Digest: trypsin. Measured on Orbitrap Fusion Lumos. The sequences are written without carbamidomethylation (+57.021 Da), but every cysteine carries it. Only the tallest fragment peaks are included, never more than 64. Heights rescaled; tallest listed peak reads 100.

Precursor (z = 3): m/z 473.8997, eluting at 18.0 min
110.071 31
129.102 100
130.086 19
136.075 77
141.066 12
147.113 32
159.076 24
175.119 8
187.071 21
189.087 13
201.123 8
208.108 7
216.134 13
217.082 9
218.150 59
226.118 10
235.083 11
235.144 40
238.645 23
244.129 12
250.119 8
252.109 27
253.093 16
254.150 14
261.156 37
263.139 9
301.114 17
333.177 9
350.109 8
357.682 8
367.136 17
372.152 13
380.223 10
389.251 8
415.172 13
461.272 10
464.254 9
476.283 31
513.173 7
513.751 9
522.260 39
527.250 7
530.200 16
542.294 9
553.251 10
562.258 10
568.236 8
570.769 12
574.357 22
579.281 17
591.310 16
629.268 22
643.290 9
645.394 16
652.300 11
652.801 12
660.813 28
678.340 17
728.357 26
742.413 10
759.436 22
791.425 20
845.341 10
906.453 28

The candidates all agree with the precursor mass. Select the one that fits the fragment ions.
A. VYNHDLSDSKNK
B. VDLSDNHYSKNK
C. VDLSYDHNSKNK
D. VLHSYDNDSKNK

Chosen: A (VYNHDLSDSKNK). The b and y ions that match come to 14 for A, 6 for B, 6 for C and 7 for D.

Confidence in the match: 99%
Annotation:
immonium H	110.071
y1-18	129.102
y1-17	130.086
immonium Y	136.075
y1	147.113
int LS	201.123
int SK	216.134
a2	235.144
y4^2	238.645
y2-17	244.129
int NH	252.109
int HD	253.093
y2	261.156
b2	263.139
int NHD	367.136
y3	389.251
int YNH	415.172
y4	476.283
y9-17^2	513.751
y9^2	522.260
int YNHD	530.200
y10-17^2	570.769
y10^2	579.281
y5	591.310
b5	629.268
y11-17^2	652.300
y11-17^2+i	652.801
y11^2	660.813
y6	678.340
y7	791.425
y8	906.453
Looks chimeric with: GENALKDAK (2+, m/z 473.25): b2 187.071, y2 218.150, b3 301.114, y3 333.177, b4 372.152, y4 461.272, y5 574.357, y6 645.394, b7 728.357, y7 759.436